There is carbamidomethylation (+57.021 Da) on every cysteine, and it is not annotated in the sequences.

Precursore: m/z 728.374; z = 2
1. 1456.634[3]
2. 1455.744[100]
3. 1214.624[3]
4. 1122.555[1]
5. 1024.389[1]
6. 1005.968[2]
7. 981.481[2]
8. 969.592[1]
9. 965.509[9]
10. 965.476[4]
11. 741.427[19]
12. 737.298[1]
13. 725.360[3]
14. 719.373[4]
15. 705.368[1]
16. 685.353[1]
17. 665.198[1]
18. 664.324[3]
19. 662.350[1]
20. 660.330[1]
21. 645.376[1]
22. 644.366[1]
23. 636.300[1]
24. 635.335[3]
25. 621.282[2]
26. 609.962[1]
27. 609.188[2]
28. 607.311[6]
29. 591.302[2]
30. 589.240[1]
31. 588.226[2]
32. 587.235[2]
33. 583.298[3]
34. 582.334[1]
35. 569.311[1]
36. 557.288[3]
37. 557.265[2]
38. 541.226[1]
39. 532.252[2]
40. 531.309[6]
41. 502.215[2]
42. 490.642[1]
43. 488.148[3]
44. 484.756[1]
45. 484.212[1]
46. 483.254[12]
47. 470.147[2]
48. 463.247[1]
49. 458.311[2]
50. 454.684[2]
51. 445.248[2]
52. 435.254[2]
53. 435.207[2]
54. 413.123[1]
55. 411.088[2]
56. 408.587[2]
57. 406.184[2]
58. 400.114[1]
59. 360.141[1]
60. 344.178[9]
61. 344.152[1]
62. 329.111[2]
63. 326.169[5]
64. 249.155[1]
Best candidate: IETFPHAEPMRK
Estimated confidence: 90%
Formula: C65H102N18O18S
Matched intensity: 58%
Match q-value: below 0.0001
Protein match: Exopolyphosphatase GppA (CCNA_01686, A0A0H3C8J7)
Organism: Caulobacter vibrioides
Neutral mass: 1454.733 Da
Assigned peaks:
b3-H2O	326.17
b3	344.18
y8(2+)	483.25
y4	531.31
int PHAEP	532.25
y10(2+)	607.31
prec-H2O(2+)	719.37
b6	725.36
y8	965.51
prec	1455.74

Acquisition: In terms of species, the sample is from Caulobacter vibrioides NA1000. Experimental condition: strain: NA1000; material: whole cells. The protease here was trypsin. Recorded on timsTOF Pro.